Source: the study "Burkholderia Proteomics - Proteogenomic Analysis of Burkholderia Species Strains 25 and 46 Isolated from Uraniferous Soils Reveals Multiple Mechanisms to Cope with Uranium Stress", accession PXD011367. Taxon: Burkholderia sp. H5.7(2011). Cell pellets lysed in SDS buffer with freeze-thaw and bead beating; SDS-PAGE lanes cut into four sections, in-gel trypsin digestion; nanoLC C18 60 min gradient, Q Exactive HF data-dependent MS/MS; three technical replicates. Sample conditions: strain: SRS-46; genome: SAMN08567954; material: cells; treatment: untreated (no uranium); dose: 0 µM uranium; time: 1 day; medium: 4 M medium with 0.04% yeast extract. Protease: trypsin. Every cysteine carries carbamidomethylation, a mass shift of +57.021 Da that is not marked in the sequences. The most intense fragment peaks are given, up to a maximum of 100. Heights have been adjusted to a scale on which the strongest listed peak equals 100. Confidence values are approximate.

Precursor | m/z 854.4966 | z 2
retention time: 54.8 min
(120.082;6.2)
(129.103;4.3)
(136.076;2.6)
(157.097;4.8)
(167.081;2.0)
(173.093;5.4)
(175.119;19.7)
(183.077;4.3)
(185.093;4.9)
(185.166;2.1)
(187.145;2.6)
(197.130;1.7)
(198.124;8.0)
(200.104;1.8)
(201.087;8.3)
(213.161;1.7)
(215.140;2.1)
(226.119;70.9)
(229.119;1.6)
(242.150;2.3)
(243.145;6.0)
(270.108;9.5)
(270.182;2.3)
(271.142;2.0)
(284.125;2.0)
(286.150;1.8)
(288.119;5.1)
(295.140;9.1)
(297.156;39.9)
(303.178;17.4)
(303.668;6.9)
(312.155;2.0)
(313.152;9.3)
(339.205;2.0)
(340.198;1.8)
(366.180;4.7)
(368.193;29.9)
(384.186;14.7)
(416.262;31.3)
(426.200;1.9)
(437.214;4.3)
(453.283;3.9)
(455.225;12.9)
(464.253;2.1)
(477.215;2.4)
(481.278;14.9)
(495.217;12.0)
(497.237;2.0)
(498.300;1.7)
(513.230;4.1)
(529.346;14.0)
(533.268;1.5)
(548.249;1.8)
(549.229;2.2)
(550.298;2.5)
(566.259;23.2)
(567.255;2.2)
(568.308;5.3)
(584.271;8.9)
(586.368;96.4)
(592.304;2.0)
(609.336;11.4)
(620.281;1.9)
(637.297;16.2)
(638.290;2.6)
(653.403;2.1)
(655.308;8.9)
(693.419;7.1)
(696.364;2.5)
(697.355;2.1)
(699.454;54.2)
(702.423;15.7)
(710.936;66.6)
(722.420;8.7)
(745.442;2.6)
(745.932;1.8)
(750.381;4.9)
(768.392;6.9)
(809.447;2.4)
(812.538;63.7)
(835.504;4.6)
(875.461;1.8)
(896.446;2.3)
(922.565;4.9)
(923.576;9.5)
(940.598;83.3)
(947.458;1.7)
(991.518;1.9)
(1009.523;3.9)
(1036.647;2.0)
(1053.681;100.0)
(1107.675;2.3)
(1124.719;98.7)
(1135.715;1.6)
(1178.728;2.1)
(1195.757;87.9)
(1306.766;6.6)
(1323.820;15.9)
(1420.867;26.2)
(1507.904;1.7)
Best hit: EASPQAALQLLGLLQR, very high
Molecular formula: C75H130N22O23; Measured neutral mass: 1706.979 Da
Annotation: [(157.097, "internal-SP-CO"), (167.081, "internal-SP-H2O"), (173.093, "a2"), (175.119, "y1"), (183.077, "b2-H2O"), (185.093, "internal-SP"), (198.124, "internal-PQ-CO"), (200.104, "internal-QA"), (201.087, "b2"), (226.119, "internal-PQ"), (242.150, "internal-LQ"), (270.108, "b3-H2O"), (271.142, "internal-QAA"), (286.150, "y2-NH3"), (288.119, "b3"), (295.140, "internal-SPQ-H2O"), (297.156, "internal-PQA"), (303.178, "y2"), (313.152, "internal-SPQ"), (368.193, "internal-PQAA"), (384.186, "internal-ASPQ"), (416.262, "y3"), (481.278, "internal-PQAAL"), (495.217, "b5-H2O"), (513.230, "b5"), (529.346, "y4"), (566.259, "b6-H2O"), (584.271, "b6"), (586.368, "y5"), (609.336, "internal-PQAALQ"), (637.297, "b7-H2O"), (655.308, "b7"), (699.454, "y6"), (702.423, "y13-NH3++"), (710.936, "y13++"), (745.442, "y14-H2O++"), (750.381, "b8-H2O"), (768.392, "b8"), (812.538, "y7"), (896.446, "b9"), (923.576, "y8-NH3"), (940.598, "y8"), (991.518, "b10-H2O"), (1036.647, "y9-NH3"), (1053.681, "y9"), (1124.719, "y10"), (1178.728, "y11-NH3"), (1195.757, "y11"), (1323.820, "y12"), (1420.867, "y13"), (1507.904, "y14")]